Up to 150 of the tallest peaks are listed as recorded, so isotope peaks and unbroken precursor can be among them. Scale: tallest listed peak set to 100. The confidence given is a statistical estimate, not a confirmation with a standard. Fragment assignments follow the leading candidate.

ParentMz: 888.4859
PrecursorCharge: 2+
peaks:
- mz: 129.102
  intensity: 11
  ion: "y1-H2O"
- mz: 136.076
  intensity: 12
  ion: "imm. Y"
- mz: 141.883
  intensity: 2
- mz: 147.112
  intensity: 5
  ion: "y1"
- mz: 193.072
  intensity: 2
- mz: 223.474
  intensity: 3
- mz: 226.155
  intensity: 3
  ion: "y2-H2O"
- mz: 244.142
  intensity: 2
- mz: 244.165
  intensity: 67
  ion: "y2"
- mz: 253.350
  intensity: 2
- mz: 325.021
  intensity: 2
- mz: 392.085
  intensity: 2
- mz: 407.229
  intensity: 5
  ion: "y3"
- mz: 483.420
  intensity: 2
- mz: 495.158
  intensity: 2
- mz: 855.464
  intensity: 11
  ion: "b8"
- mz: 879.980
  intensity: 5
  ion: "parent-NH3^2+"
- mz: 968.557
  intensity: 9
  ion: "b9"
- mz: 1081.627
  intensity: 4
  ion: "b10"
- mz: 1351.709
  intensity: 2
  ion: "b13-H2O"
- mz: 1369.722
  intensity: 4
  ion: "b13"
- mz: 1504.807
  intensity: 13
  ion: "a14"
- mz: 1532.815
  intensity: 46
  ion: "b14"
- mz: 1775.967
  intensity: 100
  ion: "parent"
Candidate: RLLGQSAEIINSSYPK - highly likely
Modified residues: none | Monoisotopic mass: 1774.9577 Da | Bond coverage: 6 of 15 | Protein: D-lactate dehydrogenase (cytochrome) (NVIE_003810, A0A060HG47) | Position in protein: 187-202 | Organism: Nitrososphaera viennensis | Precursor neutral mass: 1774.957 Da | Stretches of unproven order: R1-E8, N11-S13

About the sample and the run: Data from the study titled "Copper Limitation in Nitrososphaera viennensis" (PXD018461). Species of origin: Nitrososphaera viennensis EN76. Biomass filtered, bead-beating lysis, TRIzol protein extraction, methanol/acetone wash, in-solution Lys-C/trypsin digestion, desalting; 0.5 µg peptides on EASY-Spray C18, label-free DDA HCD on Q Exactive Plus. Sample details: strain: EN76; material: cells; treatment: copper limitation (TETA chelator); time: 13 days; extract: TRIzol protein extract. The sample was digested using trypsin. MS instrument: Q Exactive Plus. Where isotope peaks gave a fragment's charge, it was converted to its singly charged m/z.